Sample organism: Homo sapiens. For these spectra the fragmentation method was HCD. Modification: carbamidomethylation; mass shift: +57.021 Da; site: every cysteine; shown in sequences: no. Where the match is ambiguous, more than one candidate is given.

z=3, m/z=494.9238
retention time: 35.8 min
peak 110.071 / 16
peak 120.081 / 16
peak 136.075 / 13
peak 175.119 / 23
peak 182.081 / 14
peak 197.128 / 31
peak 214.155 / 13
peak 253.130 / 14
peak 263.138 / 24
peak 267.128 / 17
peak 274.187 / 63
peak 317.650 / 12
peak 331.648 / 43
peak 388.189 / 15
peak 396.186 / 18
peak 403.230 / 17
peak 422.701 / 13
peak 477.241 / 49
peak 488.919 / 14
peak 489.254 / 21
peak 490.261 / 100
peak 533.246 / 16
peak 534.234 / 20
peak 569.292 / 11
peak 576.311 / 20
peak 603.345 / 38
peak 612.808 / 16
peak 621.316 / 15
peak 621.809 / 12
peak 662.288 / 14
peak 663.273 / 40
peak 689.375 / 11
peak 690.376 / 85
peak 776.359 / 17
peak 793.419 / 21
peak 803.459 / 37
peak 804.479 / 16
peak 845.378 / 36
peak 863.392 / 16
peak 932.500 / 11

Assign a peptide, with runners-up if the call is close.
QLGDHELSLSEVR
Probability correct: 0.99

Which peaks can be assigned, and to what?
H immonium 110.071, y1+ 175.119, a2+ 214.155, b5-H2O++ 267.128, y2+ 274.187, b6-H2O++ 331.648, b7-H2O++ 388.189, b4-H2O+ 396.186, y3+ 403.230, p-H2O+++ 488.919, p-H2O+++ 13C 489.254, y4+ 490.261, b5-H2O+ 533.246, b5-NH3+ 534.234, y5+ 603.345, b6-H2O+ 662.288, b6-NH3+ 663.273, y6+ 690.376, b7-NH3+ 776.359, y7+ 803.459, b8-NH3+ 863.392, y8+ 932.500

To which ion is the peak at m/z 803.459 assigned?
Peak at m/z 803.459, assigned y7+: the last 7 residues (LSLSEVR), charge 1+.

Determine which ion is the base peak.
m/z 490.261: y4+, the last 4 residues (SEVR), charge 1+.

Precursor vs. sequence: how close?
The calculated value is m/z 494.9231, and the resulting error is +1.4 ppm.

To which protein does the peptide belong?
DnaJ homolog subfamily C member 3 (DNAJC3, Q13217), residues 234 to 246.